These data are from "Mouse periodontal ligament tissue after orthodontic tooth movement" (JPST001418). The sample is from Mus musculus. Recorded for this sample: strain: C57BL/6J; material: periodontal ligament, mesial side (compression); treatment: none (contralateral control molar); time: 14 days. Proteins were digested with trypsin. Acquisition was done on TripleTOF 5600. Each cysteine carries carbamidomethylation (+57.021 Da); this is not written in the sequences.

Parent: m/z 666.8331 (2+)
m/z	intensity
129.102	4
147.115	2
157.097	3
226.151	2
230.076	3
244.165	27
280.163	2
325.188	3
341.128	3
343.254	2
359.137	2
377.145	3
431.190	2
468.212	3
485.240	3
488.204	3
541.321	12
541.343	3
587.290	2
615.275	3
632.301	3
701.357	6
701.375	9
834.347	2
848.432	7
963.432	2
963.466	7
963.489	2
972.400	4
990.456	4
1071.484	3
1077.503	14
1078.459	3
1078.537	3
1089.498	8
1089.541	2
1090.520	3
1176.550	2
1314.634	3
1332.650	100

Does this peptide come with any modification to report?
No modifications to list.

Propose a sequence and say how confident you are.
VGVNDFCPTVPK, 99%

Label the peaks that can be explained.
mz,ion
147.12,y1
244.17,y2
541.34,y5
701.36,y6
848.43,y7
963.47,y8
1077.50,y9
1176.55,y10
157.10,b2
485.24,b5
632.30,b6
1089.50,b10
468.21,b5-NH3
615.28,b6-NH3
1071.48,b10-H2O
129.10,a2
341.13,int CPT-H2O
359.14,int CPT
377.15,int NDF